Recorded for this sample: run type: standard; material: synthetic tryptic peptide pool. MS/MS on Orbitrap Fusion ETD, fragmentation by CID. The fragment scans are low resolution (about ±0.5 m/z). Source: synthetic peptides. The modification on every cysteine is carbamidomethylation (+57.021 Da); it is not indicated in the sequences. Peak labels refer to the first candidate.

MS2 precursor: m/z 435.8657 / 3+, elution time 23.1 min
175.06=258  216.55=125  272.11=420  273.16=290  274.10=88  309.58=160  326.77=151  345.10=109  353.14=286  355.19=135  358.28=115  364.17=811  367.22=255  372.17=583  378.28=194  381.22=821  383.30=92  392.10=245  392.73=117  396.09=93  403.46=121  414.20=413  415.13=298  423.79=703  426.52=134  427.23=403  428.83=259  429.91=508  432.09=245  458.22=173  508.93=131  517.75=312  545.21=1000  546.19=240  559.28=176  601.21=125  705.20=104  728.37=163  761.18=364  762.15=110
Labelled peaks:
175.06 → y1 +R
272.11 → y2 +P
432.09 → y3 +C
216.55 → y3 2+
545.21 → y4 +I
705.20 → y5 +C
601.21 → b6
761.18 → b7 +C
381.22 → b7 2+
517.75 → b9 2+ +IC
414.20 → y3-H2O
372.17 → b7-H2O 2+
428.83 → b8-H2O 2+
353.14 → b4 or y5 2+
429.91 → precursor-H2O 3+
546.19 → y4 iso1
762.15 → b7 iso1
Interpretation: SAHGFTCICPR
Reliability: 99%
Modified residues: only the fixed ones | Chemical formula: C54H84N18O16S2 | Calculated mass: 1304.5754 Da | Error: -0.1 ppm | Intensity explained: 54% | Precursor neutral mass: 1304.575 Da | Stretches of unproven order: S1-T6